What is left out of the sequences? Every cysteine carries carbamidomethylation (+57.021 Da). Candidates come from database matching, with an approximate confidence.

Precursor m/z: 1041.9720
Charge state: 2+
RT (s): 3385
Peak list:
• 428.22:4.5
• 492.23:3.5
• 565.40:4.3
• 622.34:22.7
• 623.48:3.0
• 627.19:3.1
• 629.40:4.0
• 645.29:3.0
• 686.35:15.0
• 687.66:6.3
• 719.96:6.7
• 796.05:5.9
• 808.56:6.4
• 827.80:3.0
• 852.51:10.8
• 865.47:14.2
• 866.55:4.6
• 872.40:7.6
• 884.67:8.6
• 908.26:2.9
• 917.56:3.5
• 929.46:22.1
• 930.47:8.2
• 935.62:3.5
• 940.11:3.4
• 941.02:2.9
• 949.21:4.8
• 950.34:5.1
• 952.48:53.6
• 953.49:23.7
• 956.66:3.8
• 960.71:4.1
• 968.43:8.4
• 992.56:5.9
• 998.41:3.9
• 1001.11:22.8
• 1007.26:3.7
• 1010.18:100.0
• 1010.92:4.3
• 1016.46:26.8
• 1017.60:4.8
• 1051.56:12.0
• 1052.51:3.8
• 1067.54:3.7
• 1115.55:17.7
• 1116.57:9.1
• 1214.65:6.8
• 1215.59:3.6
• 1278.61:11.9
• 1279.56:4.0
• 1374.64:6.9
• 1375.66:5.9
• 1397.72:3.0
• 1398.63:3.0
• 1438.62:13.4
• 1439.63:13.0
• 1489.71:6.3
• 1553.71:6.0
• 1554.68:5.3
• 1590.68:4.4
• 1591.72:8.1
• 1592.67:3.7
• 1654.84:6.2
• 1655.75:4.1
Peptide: VSELTDCYVSGWGHM(ox)GLR
Confidence: 0.99
Modified residues: oxidation on M15
Formula: C89H135N25O29S2
Error: -0.2 ppm
Protein: Acrosin (ACR, A0A1D5NYZ9)
Taxon: Gallus gallus
Neutral mass: 2081.929 Da
Residues whose order the peaks leave open: S2-E3, M15-R18
Identified fragments:
ion	m/z
y4	492.23
y5	629.40
y6	686.35
y7	872.40
y8	929.46
y9	1016.46
y10	1115.55
y11	1278.61
y12	1438.62
y12²⁺	719.96
y13	1553.71
y14	1654.84
y15²⁺	884.67
y17²⁺	992.56
b6	645.29
b8	968.43
b9	1067.54
b12	1397.72
b14	1591.72
y9-H2O	998.41
b8-H2O	950.34
y8 isotope	930.47
y9 isotope	1017.60
y10 isotope	1116.57
y11 isotope	1279.56
b12 isotope	1398.63
y12 isotope	1439.63
y13 isotope	1554.68
b14 isotope	1592.67
y14 isotope	1655.75

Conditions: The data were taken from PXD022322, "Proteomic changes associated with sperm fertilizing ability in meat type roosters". The sample material stems from Gallus gallus. Conditions of this sample: material: spermatozoa. Cleaved with trypsin. The data come from LTQ Orbitrap Velos. Fragment m/z values are accurate only to about 0.5.